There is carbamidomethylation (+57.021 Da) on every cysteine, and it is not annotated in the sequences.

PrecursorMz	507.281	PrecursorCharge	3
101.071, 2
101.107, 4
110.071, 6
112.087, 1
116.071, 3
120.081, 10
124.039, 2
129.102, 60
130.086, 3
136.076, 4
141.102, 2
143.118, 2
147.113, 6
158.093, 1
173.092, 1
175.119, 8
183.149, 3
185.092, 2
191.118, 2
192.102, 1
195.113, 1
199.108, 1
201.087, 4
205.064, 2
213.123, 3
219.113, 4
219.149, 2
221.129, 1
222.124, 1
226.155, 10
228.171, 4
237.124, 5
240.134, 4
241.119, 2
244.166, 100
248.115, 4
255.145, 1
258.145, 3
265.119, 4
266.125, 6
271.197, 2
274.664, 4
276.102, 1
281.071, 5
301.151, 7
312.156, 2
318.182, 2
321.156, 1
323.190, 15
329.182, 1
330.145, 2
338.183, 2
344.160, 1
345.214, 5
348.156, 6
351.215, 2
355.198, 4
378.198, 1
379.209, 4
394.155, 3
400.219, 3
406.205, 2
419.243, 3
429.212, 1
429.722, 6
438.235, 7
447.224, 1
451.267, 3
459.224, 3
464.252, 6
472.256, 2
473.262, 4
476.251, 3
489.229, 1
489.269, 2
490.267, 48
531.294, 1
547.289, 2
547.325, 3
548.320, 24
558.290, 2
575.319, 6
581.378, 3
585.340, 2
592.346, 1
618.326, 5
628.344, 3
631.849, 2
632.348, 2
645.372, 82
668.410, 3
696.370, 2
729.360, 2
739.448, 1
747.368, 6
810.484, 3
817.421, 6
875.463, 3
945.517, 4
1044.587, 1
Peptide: KEAFVKGDPPIYR
Conf.: 99%
Formula: C71H110N18O19
Calculated monoisotopic mass: 1518.8195 Da
Share of listed intensity explained: 41%
Bond coverage: 11 of 12
Stretches of unproven order: G7-D8
Assignments:
101.107	a1
112.087	R-NH3 immonium
120.081	F immonium
136.076	Y immonium
158.093	y1-NH3
175.119	y1
240.134	b2-H2O
241.119	b2-NH3
258.145	b2
274.664	y4++
301.151	int(KGD)
312.156	b3-NH3
318.182	int(AFV)
321.156	y2-NH3
323.190	y5++
329.182	b3
330.145	int(EAF-H2O)
338.183	y2
348.156	int(EAF)
400.219	int(VKGD)
429.722	b8-NH3++
438.235	b8++
447.224	int(EAFV)
451.267	y3
459.224	b4-NH3
464.252	y8-H2O++
473.262	y8++
476.251	b4
531.294	y4-NH3
547.325	a5
548.320	y4
558.290	b5-NH3
575.319	b5
628.344	y5-NH3
631.849	y11++
632.348	y11++ isotope
645.372	y5
696.370	y12++
817.421	y7
875.463	b8
945.517	y8
1044.587	y9

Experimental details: Material from Mus musculus was analysed. Experimental condition: material: blood plasma. The sample was digested using trypsin. The method of fragmentation was HCD.